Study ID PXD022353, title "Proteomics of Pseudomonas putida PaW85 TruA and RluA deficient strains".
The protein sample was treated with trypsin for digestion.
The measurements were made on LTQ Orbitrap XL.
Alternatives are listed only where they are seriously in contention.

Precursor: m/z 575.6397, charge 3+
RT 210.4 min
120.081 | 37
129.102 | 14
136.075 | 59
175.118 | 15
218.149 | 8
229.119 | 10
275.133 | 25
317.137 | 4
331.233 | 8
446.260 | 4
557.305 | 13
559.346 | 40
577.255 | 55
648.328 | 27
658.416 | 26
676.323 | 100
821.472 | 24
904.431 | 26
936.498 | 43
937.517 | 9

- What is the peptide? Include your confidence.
  RC(+57.02)PYVIDYVIDLAK, probability 99%

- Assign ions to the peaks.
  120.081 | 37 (unknown)
129.102 | 14 (y1-H2O)
136.075 | 59 (immonium Y)
175.118 | 15 (unknown)
218.149 | 8 (y2)
229.119 | 10 (int ID)
275.133 | 25 (unknown)
317.137 | 4 (b2)
331.233 | 8 (y3)
446.260 | 4 (y4)
557.305 | 13 (unknown)
559.346 | 40 (y5)
577.255 | 55 (b4)
648.328 | 27 (a5)
658.416 | 26 (y6)
676.323 | 100 (b5)
821.472 | 24 (y7)
904.431 | 26 (b7)
936.498 | 43 (y8)
937.517 | 9 (unknown)